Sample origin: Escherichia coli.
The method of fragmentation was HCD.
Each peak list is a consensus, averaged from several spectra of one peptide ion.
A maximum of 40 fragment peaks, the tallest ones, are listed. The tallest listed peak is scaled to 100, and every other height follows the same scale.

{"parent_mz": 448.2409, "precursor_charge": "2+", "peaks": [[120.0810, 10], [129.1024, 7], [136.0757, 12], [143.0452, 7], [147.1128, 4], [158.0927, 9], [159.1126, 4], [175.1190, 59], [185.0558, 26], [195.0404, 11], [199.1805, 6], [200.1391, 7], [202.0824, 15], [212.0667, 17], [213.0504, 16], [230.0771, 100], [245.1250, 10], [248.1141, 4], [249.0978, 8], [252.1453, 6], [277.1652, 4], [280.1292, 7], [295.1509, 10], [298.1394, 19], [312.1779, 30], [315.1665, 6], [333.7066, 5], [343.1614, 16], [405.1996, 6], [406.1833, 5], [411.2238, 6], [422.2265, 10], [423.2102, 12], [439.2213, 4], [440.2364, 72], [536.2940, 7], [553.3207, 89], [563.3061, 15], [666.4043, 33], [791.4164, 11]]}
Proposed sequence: DNLLQHR
Match confidence: near certain, 99%
Competing matches: none
Mods: none
Elemental formula: C37H62N14O12
Monoisotopic mass: 894.4672 Da
Matched intensity: 72%
Bond coverage: 5 of 6
Protein match: Fructose-bisphosphate aldolase class 1 (fbaB, P0A991)
Organism: Escherichia coli
Stretches of unproven order: D1-N2
What each peak is:
- y1-NH3, 158.0927
- y1, 175.1190
- a2, 202.0824
- b2-H2O, 212.0667
- b2-NH3, 213.0504
- b2, 230.0771
- y4^2+, 277.1652
- y2-NH3, 295.1509
- y2, 312.1779
- a3, 315.1665
- y5^2+, 333.7066
- b3, 343.1614
- y3-H2O, 422.2265
- y3-NH3, 423.2102
- y3, 440.2364
- y4-NH3, 536.2940
- y4, 553.3207
- y5, 666.4043